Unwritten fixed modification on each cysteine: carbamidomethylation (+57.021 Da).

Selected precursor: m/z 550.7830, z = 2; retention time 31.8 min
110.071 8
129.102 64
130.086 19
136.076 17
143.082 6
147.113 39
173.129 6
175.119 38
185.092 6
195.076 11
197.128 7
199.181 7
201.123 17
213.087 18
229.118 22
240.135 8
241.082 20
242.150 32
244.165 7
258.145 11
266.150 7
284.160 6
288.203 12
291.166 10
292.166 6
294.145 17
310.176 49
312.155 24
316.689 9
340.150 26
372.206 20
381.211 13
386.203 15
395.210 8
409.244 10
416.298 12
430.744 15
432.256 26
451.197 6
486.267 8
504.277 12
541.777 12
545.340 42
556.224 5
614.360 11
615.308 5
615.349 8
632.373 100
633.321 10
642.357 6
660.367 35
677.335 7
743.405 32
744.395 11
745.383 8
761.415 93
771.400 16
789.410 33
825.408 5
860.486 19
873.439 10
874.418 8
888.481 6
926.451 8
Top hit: (pyro)-QEVESLREK
Probability correct: 99%
Formula: C46H77N13O18; Mass error: +0.4 ppm; Share of listed intensity explained: 60%; Protein's organism: Homo sapiens; Precursor neutral mass: 1099.551 Da; Order not shown by the fragments: Q1-E2
Peaks accounted for:
- y1 +K, 147.113
- y3 +RE, 432.256
- y4 +L, 545.340
- y5 +S, 632.373
- y5++, 316.689
- y6 +E, 761.415
- y6++, 381.211
- y7 +V, 860.486
- y7++, 430.744
- b2 +(pyro)-QE, 241.082
- b3 +V, 340.150
- b5 +ES, 556.224
- b7 +LR, 825.408
- y1-H2O, 129.102
- y1-NH3, 130.086
- y2-H2O, 258.145
- y5-H2O, 614.360
- y5-NH3, 615.349
- y6-H2O, 743.405
- y6-NH3, 744.395
- y6-H2O++, 372.206
- y8-H2O++, 486.267
- a2, 213.087
- a3, 312.155
- p-H2O++, 541.777
- int(SL-CO), 173.129
- int(SL), 201.123
- int(EV), 229.118

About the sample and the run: Organism: Homo sapiens. Sample details: clinical group: histologically normal; time: adult; material: frontal cortex; extract: basic reversed-phase peptide fractionation; method: basic reversed-phase fractionation, LTQ Orbitrap Elite; fraction: 03. The digestion used trypsin. Fragmentation was carried out by HCD.